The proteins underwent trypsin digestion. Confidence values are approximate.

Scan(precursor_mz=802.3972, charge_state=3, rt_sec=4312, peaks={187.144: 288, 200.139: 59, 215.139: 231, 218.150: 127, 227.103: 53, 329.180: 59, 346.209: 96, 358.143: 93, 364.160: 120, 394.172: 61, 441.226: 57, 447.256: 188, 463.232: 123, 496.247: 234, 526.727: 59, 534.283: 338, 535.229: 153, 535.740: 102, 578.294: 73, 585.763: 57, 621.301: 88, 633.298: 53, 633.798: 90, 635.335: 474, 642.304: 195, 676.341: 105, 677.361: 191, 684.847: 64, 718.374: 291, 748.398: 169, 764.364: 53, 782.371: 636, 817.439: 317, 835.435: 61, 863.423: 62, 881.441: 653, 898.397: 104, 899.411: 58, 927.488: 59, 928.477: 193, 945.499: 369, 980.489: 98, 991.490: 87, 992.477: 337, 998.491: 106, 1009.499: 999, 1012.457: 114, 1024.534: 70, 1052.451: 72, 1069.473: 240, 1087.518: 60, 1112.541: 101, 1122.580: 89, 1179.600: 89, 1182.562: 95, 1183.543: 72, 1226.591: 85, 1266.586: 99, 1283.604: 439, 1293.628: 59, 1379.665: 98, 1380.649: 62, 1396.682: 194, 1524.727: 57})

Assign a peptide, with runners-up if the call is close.
- ITPEHVASYNNGIQVM(ox)TSTQAK (99%)

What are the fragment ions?
1009.499: y9; 881.441: y8; 782.371: y7; 635.335: y6; 1283.604: b12; 945.499: y9-CH4SO; 534.283: y5; 992.477: y9-NH3; 817.439: y8-CH4SO; 718.374: y7-CH4SO; 187.144: a2; 496.247: y9-H2O++; 215.139: b2; 642.304: b12++; 1396.682: b13; 677.361: b6; 447.256: y4; 748.398: b7; 218.150: y2; 463.232: internal PEHV; 364.160: internal PEH; 998.491: b9; 1112.541: b10; 1266.586: b12-NH3; 980.489: b9-H2O; 1379.665: b13-NH3; 346.209: y3; 633.798: b12-NH3++; 1122.580: y10; 1179.600: y11; 621.301: internal PEHVAS; 991.490: y9-H2O; 1226.591: b11; 578.294: b5; 863.423: y8-H2O; 835.435: b8; 1087.518: y20-NH3++; 200.139: y2-H2O; 329.180: y3-NH3; 1524.727: b14; 227.103: internal PE; 633.298: b12-H2O++; 764.364: y7-H2O

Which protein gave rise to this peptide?
Lipoprotein (EGM89_02120, A0AB74KNG1, Helicobacter pylori), residues 21 to 42 (not unique: other genes encoding it, 3).

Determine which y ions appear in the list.
y2, y3, y4, y5, y6, y7, y8, y9, y10 and y11.

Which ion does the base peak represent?
m/z 1009.499 is identified as y9, representing the last 9 residues (QVMTSTQAK), charge 1+.

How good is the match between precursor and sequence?
Compared with the calculated m/z (802.3970), the error amounts to +0.2 ppm.